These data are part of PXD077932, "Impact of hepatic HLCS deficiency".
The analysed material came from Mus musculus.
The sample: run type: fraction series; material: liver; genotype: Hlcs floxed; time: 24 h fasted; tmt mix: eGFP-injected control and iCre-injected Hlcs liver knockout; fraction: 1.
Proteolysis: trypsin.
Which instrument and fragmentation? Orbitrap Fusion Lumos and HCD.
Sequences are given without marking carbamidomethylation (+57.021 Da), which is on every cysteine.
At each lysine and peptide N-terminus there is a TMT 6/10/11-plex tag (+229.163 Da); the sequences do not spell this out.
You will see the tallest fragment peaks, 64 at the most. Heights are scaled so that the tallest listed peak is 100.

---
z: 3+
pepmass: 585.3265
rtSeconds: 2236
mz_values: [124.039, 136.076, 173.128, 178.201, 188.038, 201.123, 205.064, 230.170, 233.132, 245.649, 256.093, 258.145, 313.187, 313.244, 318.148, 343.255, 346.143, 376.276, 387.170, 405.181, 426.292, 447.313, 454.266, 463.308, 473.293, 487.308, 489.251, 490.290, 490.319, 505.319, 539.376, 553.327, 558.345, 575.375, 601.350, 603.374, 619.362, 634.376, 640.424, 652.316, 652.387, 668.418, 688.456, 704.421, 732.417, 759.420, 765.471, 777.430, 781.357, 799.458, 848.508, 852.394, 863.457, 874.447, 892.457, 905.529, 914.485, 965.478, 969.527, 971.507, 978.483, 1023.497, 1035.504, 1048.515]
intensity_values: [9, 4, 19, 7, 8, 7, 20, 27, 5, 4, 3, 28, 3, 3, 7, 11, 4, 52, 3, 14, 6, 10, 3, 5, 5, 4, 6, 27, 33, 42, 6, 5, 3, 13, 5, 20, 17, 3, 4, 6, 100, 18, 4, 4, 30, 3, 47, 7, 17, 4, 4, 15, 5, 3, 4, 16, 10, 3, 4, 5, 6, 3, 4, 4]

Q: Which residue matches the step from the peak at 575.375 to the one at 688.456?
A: Gap 113.081: leucine or isoleucine (L/I), residue mass 113.084.

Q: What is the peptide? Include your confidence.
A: GSDYEALTLQAK (prob. 90%)

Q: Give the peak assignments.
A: 376.276 (y1); 447.313 (y2); 575.375 (y3); 688.456 (y4); 489.251 (b3); 652.316 (b4); 781.357 (b5); 852.394 (b6); 965.478 (b7); 558.345 (y3-NH3); 1048.515 (b8-H2O); 136.076 (Y immonium); 230.170 (intact tag)
Probably co-isolated: LM(ox)IEMDGTENK, charge 3, m/z 585.64; its peaks: 490.290 (b2); 490.319 (y2); 603.374 (b3); 619.362 (y3); 732.417 (b4); 777.430 (y5); 863.457 (b5); 892.457 (y6); 978.483 (b6); 1023.497 (y7); 1035.504 (b7)